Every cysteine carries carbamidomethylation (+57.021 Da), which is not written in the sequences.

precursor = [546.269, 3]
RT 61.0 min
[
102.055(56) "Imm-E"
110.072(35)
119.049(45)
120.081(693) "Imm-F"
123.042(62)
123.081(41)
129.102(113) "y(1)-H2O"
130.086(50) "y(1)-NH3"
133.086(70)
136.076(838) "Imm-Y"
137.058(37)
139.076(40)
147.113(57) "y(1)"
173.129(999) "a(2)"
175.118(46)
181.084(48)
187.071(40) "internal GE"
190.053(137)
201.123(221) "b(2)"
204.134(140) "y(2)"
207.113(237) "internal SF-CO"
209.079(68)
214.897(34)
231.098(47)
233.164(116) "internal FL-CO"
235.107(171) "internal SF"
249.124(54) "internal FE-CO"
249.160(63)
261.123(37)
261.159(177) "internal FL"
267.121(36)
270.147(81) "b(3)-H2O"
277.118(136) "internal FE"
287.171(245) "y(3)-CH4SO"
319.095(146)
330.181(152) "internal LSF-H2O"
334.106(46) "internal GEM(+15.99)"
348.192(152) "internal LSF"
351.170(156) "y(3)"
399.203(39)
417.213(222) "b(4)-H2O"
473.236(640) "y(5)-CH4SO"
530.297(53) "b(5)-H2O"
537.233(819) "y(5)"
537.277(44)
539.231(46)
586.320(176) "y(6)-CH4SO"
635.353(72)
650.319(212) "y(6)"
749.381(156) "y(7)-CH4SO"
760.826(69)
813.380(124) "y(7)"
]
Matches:
#1 SLSFLFEYIGEM(+15.99)GK (99%)
Modified residues: oxidation on M12
Molecular formula: C76H113N15O23S
Calculated mass: 1635.7854 Da
Bond coverage: 7 of 13
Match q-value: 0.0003
Order not shown by the fragments: S1-L2, S3-E7, G10-E11

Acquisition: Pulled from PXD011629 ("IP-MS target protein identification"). Sample conditions: material: SDS-PAGE gel band of immunoprecipitate; treatment: immunoprecipitation with monoclonal antibody; extract: antibody pull-down, in-gel digest. Proteins were cut into peptides with trypsin. Fragmentation technique: HCD.